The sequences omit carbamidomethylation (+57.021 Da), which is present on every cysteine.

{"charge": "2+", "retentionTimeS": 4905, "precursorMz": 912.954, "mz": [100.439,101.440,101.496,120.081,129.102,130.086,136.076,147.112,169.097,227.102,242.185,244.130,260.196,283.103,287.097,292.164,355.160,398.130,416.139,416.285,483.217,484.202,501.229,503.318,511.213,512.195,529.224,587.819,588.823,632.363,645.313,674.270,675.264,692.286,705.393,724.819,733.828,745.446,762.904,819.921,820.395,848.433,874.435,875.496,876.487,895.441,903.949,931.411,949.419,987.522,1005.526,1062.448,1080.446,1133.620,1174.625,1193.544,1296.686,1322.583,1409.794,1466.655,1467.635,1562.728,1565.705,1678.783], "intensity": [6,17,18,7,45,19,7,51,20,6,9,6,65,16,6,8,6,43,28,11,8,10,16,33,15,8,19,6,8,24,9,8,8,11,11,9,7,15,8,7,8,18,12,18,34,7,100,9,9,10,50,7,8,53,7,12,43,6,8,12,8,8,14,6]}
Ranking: {"EGNDLYKEMIESGVIK": "confident, 99%"}
Modifications: none | Theoretical neutral mass: 1823.8975 Da | Protein match: ATP synthase subunit beta (AXG93_1502s1050, A0A176WFE7) | Protein positions: 271-286 | Protein's organism: Marchantia polymorpha | Neutral mass: 1823.893 Da | Stretches of unproven order: none
Matched peaks: 147.112 y1 | 260.196 y2 | 416.285 y4 | 503.318 y5 | 632.363 y6 | 745.446 y7 | 876.487 y8 | 1005.526 y9 | 1133.620 y10 | 1296.686 y11 | 1409.794 y12 | 705.393 y12++ | 762.904 y13++ | 819.921 y14++ | 848.433 y15++ | 416.139 b4 | 529.224 b5 | 692.286 b6 | 820.395 b7 | 949.419 b8 | 1080.446 b9 | 1193.544 b10 | 1322.583 b11 | 1466.655 b13 | 733.828 b13++ | 1565.705 b14 | 1678.783 b15 | 129.102 y1-H2O | 130.086 y1-NH3 | 242.185 y2-H2O | 987.522 y9-H2O | 283.103 b3-H2O | 398.130 b4-H2O | 511.213 b5-H2O | 512.195 b5-NH3 | 674.270 b6-H2O | 675.264 b6-NH3 | 931.411 b8-H2O | 1062.448 b9-H2O | 724.819 b13-H2O++ | 501.229 a5 | 903.949 precursor-H2O++ | 244.130 internal SGV | 287.097 internal GND | 292.164 internal YK | 136.076 imm Y

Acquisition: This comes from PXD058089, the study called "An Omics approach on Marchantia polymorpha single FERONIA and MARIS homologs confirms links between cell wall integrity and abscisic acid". Sample: Marchantia polymorpha. The sample: run type: fraction series; material: thallus with rhizoids; pooled conditions: Tak-1, Tak-2, Mpfer-1, Mpmri-1; extract: strong cation exchange fractionation; fraction: SCX fraction 8. Enzymatic digestion was performed using trypsin. Fragmentation was carried out by HCD, with Q Exactive Plus as the instrument.